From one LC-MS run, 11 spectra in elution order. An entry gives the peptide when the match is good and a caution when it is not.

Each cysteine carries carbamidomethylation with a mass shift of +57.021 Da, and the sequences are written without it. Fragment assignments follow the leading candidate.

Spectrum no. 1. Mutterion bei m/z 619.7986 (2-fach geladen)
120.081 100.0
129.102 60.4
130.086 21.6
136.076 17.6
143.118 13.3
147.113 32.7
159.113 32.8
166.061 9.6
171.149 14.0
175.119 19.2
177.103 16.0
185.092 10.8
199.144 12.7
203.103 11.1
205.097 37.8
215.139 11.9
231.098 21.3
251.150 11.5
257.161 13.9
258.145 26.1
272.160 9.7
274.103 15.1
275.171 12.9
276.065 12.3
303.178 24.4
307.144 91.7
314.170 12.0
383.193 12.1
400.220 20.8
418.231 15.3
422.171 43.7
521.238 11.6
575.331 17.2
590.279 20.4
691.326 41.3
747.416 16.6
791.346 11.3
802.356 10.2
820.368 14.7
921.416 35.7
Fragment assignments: y_1 +K (147.113), y_2 +Q (275.171), y_3 +E(+14.02) (418.231), y_5 +GD (590.279), y_6 +T (691.326), y_7 +E (820.368), y_8 +T (921.416), b_2 +FG (205.097), y_1-H2O (129.102), y_1-NH3 (130.086), y_2-H2O (257.161), y_2-NH3 (258.145), y_3-H2O (400.220), y_7-H2O (802.356), a_2 (177.103), internal-TE-CO (203.103), internal-IT (215.139), internal-TE (231.098), internal-GIT (272.160), internal-TGD (274.103), imm F (120.081)
Assignment: FGITETGDE(+14.02)QK (0.90)
Formula: C53H83N13O21 | Theoretical neutral mass: 1237.5826 Da | Explained intensity: 58% | Species: Treponema denticola | Residues whose order the peaks leave open: F1-G2, G7-D8

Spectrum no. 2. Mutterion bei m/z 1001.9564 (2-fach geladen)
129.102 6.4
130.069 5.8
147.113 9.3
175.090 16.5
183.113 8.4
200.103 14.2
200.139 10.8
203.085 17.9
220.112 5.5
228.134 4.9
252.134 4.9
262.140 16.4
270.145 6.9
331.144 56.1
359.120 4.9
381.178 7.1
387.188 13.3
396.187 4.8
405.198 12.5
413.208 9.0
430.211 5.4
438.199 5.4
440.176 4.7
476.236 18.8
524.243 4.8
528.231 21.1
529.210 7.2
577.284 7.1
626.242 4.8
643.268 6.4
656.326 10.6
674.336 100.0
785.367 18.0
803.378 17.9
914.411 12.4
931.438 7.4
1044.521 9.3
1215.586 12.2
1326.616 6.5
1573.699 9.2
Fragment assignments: y_1 +K (147.113), y_2 +D (262.140), y_3 +E(+14.02) (405.198), y_4 +A (476.236), y_5 +T (577.284), y_6 +P (674.336), y_7 +E (803.378), y_8 +Q (931.438), y_9 +L (1044.521), y_11 +GN (1215.586), y_14 +DDQ (1573.699), b_2 +MA (203.085), b_3 +Q (331.144), b_4 +V (430.211), y_1-H2O (129.102), y_3-H2O (387.188), y_6-H2O (656.326), y_7-H2O (785.367), y_8-NH3 (914.411), y_12-NH3 (1326.616), a_2 (175.090), internal-AQ (200.103), internal-QV-CO (200.139), internal-QV (228.134), internal-PTA-H2O (252.134), internal-PTA (270.145), internal-DDQ (359.120), internal-PTAE(+14.02)D (528.231)
Assignment: MAQVDDQGNLQEPTAE(+14.02)DK (0.90)
Formula: C81H131N23O34S | Theoretical neutral mass: 2001.8949 Da | Explained intensity: 86% | Species: Treponema denticola | Residues whose order the peaks leave open: M1-A2, D5-Q7, G8-N9

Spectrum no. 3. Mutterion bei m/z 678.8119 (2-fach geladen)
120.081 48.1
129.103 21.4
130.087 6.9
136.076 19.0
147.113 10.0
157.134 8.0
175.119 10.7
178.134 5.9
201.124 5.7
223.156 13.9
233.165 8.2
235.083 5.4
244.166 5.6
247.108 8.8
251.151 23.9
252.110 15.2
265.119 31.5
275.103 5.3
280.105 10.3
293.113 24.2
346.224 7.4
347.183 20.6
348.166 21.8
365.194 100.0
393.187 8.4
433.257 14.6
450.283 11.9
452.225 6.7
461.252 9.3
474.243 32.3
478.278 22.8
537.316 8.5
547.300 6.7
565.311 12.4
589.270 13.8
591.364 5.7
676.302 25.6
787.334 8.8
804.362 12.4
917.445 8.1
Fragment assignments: y_1 +R (175.119), y_5 (474.243), y_6 +N(+0.98) (589.270), y_7 +S (676.302), y_8 +Q (804.362), y_9 +L (917.445), b_2 +EY (293.113), y_8-NH3 (787.334), b_2-H2O (275.103), a_2 (265.119), imm F (120.081), imm Y (136.076)
Assignment: EYFLQSN(+0.98)GNAGR (0.99)
Formula: C58H85N17O21 | Theoretical neutral mass: 1355.6106 Da | Explained intensity: 37% | Species: Treponema denticola | Residues whose order the peaks leave open: E1-Y2, G8-G11

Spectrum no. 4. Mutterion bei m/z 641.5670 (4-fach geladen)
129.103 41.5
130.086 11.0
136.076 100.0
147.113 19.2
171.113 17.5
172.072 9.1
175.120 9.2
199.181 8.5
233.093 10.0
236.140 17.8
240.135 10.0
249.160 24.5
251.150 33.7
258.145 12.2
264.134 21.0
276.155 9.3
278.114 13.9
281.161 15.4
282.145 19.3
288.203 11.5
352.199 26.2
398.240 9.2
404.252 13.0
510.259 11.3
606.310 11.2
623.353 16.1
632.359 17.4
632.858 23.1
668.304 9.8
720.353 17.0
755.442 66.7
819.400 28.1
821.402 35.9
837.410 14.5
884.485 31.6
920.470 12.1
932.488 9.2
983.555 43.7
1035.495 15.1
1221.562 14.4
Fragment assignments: y_1 +K (147.113), y_2 +E (276.155), y_3 +K (404.252), y_5 +SD (606.310), y_6 +N (720.353), y_7 +T (821.402), y_8 +V (920.470), y_9 +D (1035.495), y_11 +GE (1221.562), y_12++ +N (668.304), b_2 +LH (251.150), b_3 +T (352.199), b_8 (837.410), y_1-H2O (129.103), y_1-NH3 (130.086), y_2-H2O (258.145), b_8-H2O (819.400), b_9-H2O (932.488), internal-NG (172.072), internal-YN (278.114), imm Y (136.076)
Assignment: LHTPTEGTILYNGEDVTNSDKEK with an M+2 precursor (0.99)
Formula: C109H173N29O42 | Theoretical neutral mass: 2560.2293 Da | Explained intensity: 54% | Species: Treponema denticola | Residues whose order the peaks leave open: L1-H2, P4-T8, I9-Y11, G13-E14, S19-D20

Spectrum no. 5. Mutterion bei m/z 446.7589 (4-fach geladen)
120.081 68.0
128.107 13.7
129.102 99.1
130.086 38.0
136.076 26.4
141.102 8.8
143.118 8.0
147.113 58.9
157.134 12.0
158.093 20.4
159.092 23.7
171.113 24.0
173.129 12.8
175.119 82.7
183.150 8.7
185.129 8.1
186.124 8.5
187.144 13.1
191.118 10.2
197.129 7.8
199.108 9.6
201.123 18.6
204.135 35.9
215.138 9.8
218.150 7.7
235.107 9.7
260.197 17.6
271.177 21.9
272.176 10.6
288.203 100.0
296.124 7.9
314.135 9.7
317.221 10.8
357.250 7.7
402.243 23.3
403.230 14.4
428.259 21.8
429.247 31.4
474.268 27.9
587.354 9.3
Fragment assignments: y_1 +R (175.119), y_2 +L (288.203), y_3 +D (403.230), y_4 +A (474.268), y_5 +I (587.354), b_2 +IG (171.113), y_1-NH3 (158.093), y_2-NH3 (271.177), a_2 (143.118)
Assignment: IGAADKQKIEAAIADLR with an M+1 precursor (0.90)
Formula: C77H135N23O25 | Theoretical neutral mass: 1781.9999 Da | Explained intensity: 32% | Species: Treponema denticola | Residues whose order the peaks leave open: I1-G2, A3-A12

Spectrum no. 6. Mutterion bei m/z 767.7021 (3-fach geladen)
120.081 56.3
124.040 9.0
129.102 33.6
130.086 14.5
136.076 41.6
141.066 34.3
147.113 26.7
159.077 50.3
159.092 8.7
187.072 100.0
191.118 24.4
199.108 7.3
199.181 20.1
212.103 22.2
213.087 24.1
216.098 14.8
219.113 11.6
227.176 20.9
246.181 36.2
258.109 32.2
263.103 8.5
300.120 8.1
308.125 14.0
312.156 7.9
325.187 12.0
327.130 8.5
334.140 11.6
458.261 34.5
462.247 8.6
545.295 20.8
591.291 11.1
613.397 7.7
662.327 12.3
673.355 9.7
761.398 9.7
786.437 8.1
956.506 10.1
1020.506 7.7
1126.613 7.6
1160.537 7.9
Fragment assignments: y_1 +K (147.113), y_2 +V (246.181), y_4 +PD (458.261), y_5 +S (545.295), y_6 +Q (673.355), y_7 +I (786.437), y_9 +SM(+15.99) (1020.506), b_2 +GE (187.072), b_3 +A (258.109), y_1-H2O (129.102), y_1-NH3 (130.086), y_9-CH4SO (956.506), y_11-CH4SO (1126.613), a_2 (159.077), internal-AF-CO (191.118), internal-PN (212.103), internal-DP (213.087), internal-QS (216.098), internal-AF (219.113), internal-FD (263.103), internal-SPD (300.120), internal-PDV (312.156), internal-PNL (325.187), internal-DPN (327.130), internal-AFD (334.140), internal-PNLH (462.247), internal-PNLHE (591.291), internal-PNLHEA (662.327), imm F (120.081)
Assignment: GEAFDPNLHEAVSM(+15.99)IQSPDVK with an M+1 precursor (0.90)
Formula: C99H154N26O35S | Theoretical neutral mass: 2299.0791 Da | Explained intensity: 78% | Species: Treponema denticola | Residues whose order the peaks leave open: G1-E2, F4-V12, S13-M14, P18-D19

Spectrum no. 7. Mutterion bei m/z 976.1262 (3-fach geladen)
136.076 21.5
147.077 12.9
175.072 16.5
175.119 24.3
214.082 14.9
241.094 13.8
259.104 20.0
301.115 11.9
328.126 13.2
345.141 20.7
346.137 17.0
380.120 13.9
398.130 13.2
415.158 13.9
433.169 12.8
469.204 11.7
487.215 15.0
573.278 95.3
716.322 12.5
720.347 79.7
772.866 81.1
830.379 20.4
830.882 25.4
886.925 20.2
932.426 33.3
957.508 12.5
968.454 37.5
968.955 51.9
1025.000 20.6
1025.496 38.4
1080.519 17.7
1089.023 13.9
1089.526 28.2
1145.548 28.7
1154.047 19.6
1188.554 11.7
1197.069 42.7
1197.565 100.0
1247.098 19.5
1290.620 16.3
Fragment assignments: y_1 +R (175.119), y_6 (720.347), y_8 +PD (932.426), y_10 +GR (1145.548), y_10++ (573.278), y_13++ +NGD (716.322), y_14++ +I (772.866), y_15++ +D (830.379), y_16++ +L (886.925), y_17++ +Y (968.454), y_18++ +L (1025.000), y_19++ +Q (1089.023), y_21++ +SE (1197.069), b_2 +SS (175.072), b_4 +GN (346.137), b_5 +S (433.169), y_19-NH3++ (1080.519), y_21-NH3++ (1188.554), b_3-H2O (214.082), b_4-H2O (328.126), b_5-H2O (415.158), a_2 (147.077), internal-SGN-H2O (241.094), internal-SGN (259.104), internal-SEQ (345.141), imm Y (136.076), y_15++ isotope (830.882), y_17++ isotope (968.955), y_18++ isotope (1025.496), y_19++ isotope (1089.526), y_21++ isotope (1197.565)
Assignment: SSGNSVSEQLYLDINGDGRPDAVSQCR with an M+2 precursor (0.65); else SSGNSVSEQ(+0.98)LYLDINGDGRPDAVSQCR with an M+1 precursor (0.30)
The extra dalton could be deamidation or an isotope peak.
Species: Treponema denticola

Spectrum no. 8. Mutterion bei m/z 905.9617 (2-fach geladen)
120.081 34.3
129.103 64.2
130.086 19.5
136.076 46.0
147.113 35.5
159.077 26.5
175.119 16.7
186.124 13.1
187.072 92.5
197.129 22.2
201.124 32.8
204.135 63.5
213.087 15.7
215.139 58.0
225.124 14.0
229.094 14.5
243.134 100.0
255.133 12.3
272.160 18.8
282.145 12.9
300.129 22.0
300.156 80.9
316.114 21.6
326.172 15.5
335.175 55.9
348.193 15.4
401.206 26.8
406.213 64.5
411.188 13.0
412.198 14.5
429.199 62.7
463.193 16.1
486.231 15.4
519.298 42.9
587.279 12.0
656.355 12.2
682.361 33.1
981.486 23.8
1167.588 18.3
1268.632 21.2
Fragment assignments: y_1 +K (147.113), y_2 +G (204.135), y_3 +M (335.175), y_4 +A (406.213), y_5 +L (519.298), y_6 +Y (682.361), y_9 +NNA (981.486), y_11 +SV (1167.588), y_12 +T (1268.632), b_2 +GE (187.072), b_3 +I (300.156), b_4 +E (429.199), y_1-H2O (129.103), y_1-NH3 (130.086), y_2-H2O (186.124), b_3-H2O (282.145), b_4-H2O (411.188), a_2 (159.077), a_3 (272.160), a_4 (401.206), internal-IT-H2O (197.129), internal-IT (215.139), internal-EI-H2O (225.124), internal-NN (229.094), internal-EI (243.134), internal-NNA (300.129), internal-AYL (348.193), internal-NNAY (463.193), imm Y (136.076)
Assignment: GEIEITSVNNAYLAMGK with an M+1 precursor (0.99)
Formula: C78H128N20O27S | Theoretical neutral mass: 1808.8978 Da | Explained intensity: 84% | Species: Treponema denticola | Residues whose order the peaks leave open: G1-E2, S7-V8, N9-A11

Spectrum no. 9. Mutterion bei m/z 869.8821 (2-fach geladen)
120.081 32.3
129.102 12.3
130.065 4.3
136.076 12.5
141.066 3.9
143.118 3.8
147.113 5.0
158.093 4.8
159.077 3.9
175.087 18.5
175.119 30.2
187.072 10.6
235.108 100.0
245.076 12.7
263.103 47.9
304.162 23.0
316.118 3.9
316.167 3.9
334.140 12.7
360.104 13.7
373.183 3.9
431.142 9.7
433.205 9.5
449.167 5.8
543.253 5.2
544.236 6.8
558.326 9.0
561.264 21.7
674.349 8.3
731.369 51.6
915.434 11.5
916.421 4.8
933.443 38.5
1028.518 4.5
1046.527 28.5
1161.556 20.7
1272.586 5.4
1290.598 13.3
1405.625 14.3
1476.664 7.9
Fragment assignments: y_1 +R (175.119), y_2 +E (304.162), y_3 +E (433.205), y_4 +Q (561.264), y_5 +I (674.349), y_6 +G (731.369), y_7 +W(+15.99) (933.443), y_8 +L (1046.527), y_9 +D (1161.556), y_10 +E (1290.598), y_11 +D (1405.625), y_12 +A (1476.664), b_2 +DF (263.103), b_3 +A (334.140), b_4 +D (449.167), y_1-NH3 (158.093), y_4-H2O (543.253), y_4-NH3 (544.236), y_7-H2O (915.434), y_7-NH3 (916.421), y_8-H2O (1028.518), y_10-H2O (1272.586), a_2 (235.108), internal-AD-CO (159.077), internal-AD (187.072), internal-DE (245.076), internal-LW(+15.99) (316.167), internal-DED (360.104), internal-ADED (431.142), imm F (120.081)
Assignment: DFADEDLW(+15.99)GIQEER (0.90)
Formula: C75H107N19O29 | Theoretical neutral mass: 1737.7482 Da | Explained intensity: 88% | Species: Treponema denticola | Residues whose order the peaks leave open: D1-F2

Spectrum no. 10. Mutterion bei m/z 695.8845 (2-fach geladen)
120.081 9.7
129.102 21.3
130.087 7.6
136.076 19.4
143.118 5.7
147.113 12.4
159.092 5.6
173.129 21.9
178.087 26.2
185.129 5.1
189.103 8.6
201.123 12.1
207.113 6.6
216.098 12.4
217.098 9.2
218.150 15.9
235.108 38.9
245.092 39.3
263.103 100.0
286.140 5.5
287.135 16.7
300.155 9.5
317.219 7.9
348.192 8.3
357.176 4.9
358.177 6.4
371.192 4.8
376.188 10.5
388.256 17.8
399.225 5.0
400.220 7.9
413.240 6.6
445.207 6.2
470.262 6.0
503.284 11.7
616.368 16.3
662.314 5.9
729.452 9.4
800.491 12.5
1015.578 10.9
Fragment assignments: y_1 +K (147.113), y_2 +A (218.150), y_3 +V (317.219), y_4 +A (388.256), y_5 +D (503.284), y_6 +L (616.368), y_7 +I (729.452), y_8 +A (800.491), y_10 +SQ (1015.578), b_2 +(+42.01)-YG (263.103), b_3 +I (376.188), b_6 +SQA (662.314), y_1-H2O (129.102), y_1-NH3 (130.087), y_2-NH3 (201.123), b_2-H2O (245.092), b_3-H2O (358.177), b_4-H2O (445.207), a_1 (178.087), a_2 (235.108), a_3 (348.192), internal-AI (185.129), internal-SQ (216.098), internal-DAV (286.140), internal-SQA (287.135), internal-LDA (300.155), internal-DAVA (357.176), internal-LDAV (399.225), internal-ISQA (400.220), internal-AILD (413.240), imm Y (136.076)
Assignment: (+42.01)-YGISQAILDAVAK (0.85); else other (0.15)
Formula: C63H103N15O20 | Theoretical neutral mass: 1389.7504 Da | Explained intensity: 86% | Species: Treponema denticola | Residues whose order the peaks leave open: Y1-G2, S4-Q5

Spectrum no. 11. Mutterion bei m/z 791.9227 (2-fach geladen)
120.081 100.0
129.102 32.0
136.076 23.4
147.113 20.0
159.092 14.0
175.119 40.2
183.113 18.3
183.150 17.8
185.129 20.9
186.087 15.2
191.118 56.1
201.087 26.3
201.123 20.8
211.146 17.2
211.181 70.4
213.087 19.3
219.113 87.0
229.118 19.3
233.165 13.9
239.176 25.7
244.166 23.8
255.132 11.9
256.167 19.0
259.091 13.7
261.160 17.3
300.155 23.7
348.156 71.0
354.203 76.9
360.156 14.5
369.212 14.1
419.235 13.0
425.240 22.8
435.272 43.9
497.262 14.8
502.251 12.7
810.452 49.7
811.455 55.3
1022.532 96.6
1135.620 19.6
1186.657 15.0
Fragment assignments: y_1 +R (175.119), y_3 +FI (435.272), y_6 +FLD (810.452), y_8 +PD (1022.532), y_9 +L (1135.620), b_2 +FA (219.113), b_3 +E (348.156), a_2 (191.118), internal-LP-CO (183.150), internal-AE (201.087), internal-EV-CO (201.123), internal-LP (211.146), internal-PD (213.087), internal-EV (229.118), internal-FL-CO (233.165), internal-FL (261.160), internal-AEV (300.155), internal-PDF (360.156), internal-VLPD (425.240), imm F (120.081), y_6 isotope (811.455)
Assignment: FAEVLPDFLDFIR with an M+1 precursor (0.99)
Formula: C77H112N16O20 | Theoretical neutral mass: 1580.8239 Da | Explained intensity: 65% | Species: Treponema denticola | Residues whose order the peaks leave open: F1-A2, P6-D7, F8-D10, F11-I12

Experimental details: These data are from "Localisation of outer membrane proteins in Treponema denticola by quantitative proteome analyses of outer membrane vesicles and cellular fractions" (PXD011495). The sample was prepared from Treponema denticola ATCC 35405. Sample details: strain: ATCC 35405. Digestion: trypsin. Setup: Q Exactive, HCD.